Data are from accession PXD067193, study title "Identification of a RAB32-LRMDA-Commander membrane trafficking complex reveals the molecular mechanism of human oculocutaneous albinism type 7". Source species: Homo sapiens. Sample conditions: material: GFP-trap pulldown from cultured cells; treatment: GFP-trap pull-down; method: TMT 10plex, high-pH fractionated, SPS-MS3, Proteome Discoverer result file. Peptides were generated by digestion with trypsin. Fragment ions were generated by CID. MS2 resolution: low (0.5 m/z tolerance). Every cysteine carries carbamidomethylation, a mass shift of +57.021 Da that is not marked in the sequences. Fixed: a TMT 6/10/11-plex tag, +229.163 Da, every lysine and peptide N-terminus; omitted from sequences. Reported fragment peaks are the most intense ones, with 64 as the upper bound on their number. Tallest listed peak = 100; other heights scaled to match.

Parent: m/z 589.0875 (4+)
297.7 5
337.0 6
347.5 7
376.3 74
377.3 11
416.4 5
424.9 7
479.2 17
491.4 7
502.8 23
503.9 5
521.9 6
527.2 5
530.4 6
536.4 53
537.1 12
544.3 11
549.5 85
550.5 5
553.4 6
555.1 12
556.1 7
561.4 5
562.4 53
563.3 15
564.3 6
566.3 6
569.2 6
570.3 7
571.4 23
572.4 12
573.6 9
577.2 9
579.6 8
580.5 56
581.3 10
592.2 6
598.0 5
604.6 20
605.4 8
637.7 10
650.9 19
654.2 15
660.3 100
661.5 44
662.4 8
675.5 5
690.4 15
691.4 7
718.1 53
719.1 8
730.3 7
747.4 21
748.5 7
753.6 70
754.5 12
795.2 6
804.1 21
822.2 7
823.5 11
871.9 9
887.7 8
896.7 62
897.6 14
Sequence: QHVVSVEEALLATGQWK [near certain]
Modified residues: only the fixed ones; Share of listed intensity explained: 38%
Peaks accounted for:
| m/z | ion |
|---|---|
| 376.3 | y1 |
| 562.4 | y2 |
| 690.4 | y3 |
| 747.4 | y4 |
| 718.1 | b11++ |
| 753.6 | b12++ |
| 804.1 | b13++ |
| 896.7 | b15++ |
| 544.3 | y2-H2O |
| 823.5 | b14-H2O++ |
| 887.7 | b15-H2O++ |
| 566.3 | a3 |
| 377.3 | y1 isotope |
| 563.3 | y2 isotope |
| 691.4 | y3 isotope |
| 748.5 | y4 isotope |